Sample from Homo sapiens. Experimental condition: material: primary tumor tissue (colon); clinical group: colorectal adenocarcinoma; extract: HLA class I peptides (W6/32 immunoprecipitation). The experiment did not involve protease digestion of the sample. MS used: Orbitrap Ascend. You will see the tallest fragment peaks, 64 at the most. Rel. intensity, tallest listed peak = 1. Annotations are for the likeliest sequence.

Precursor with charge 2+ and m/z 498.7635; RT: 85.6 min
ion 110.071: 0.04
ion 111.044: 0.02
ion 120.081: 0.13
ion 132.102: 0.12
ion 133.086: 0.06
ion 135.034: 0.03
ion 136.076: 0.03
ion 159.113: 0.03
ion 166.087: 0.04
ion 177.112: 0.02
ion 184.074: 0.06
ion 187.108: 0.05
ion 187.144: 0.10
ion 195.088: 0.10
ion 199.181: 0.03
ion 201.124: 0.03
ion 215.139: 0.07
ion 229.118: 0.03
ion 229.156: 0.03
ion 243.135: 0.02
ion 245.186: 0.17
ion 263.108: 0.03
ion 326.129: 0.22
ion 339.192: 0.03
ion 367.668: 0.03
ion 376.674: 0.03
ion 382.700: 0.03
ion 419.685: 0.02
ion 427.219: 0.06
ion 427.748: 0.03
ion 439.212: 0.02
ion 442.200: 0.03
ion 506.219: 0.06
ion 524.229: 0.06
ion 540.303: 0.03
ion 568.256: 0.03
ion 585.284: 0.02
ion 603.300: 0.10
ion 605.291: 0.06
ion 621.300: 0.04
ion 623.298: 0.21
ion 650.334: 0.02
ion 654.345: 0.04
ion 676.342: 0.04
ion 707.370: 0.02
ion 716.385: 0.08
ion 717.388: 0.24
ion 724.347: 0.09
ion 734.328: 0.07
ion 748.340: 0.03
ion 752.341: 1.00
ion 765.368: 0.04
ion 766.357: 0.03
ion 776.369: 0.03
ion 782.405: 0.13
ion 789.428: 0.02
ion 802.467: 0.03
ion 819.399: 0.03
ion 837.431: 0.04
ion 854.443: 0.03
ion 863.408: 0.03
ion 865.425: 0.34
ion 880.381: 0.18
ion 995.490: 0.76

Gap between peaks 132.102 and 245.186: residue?
Peak-to-peak difference 113.084; matches leucine or isoleucine (L/I), residue mass 113.084.

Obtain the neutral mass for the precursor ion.
With 1.00728 as the proton mass, (m/z − 1.00728) × 2 = 995.512 Da.

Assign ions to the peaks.
imm H (110.071) | y(1) (132.102) | b(2) (195.088) | int(TV) (201.124) | int(EL-CO) (215.139) | int(VE) (229.118) | int(EL) (243.135) | y(2) (245.186) | b(3) (326.129) | b(7)-H2O++ (367.668) | b(7)++ (376.674) | int(PTVE) (427.219) | b(5)-H2O (506.219) | b(5) (524.229) | int(PTVEL) (540.303) | b(6)-H2O (605.291) | b(6) (623.298) | a(7) (724.347) | b(7)-H2O (734.328) | b(7) (752.341) | a(8) (837.431) | b(8) (865.425)

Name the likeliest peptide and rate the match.
GHMPTVELL (prob. 99%)